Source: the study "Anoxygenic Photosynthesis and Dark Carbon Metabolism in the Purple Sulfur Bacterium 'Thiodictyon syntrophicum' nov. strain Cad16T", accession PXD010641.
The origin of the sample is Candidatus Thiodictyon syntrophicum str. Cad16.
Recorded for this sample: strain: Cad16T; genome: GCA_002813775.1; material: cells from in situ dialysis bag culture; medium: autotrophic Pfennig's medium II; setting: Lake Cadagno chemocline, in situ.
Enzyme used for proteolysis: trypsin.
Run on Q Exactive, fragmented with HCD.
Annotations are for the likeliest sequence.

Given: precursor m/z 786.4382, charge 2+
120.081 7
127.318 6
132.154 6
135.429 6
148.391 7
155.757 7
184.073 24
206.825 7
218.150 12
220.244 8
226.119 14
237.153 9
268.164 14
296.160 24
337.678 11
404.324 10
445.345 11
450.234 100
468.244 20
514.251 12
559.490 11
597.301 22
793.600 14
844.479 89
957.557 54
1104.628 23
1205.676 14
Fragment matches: 120.081: imm. F; 218.150: y2; 268.164: a3; 296.160: b3; 450.234: b5-H2O; 468.244: b5; 597.301: b6-H2O; 844.479: y8; 957.557: y9; 1104.628: y10; 1205.676: y11
Possible sequences: {"[Gln->pyro-Glu]-QLAATFIGEVLDLAK": "90%"}
PTMs: cyclisation to pyroglutamate on the N-terminus
Calculated mass: 1570.8607 Da
Protein's organism: Candidatus Thiodictyon
Measured neutral mass: 1570.862 Da
Order not shown by the fragments: Q1-A3, G8-L13, A14-K15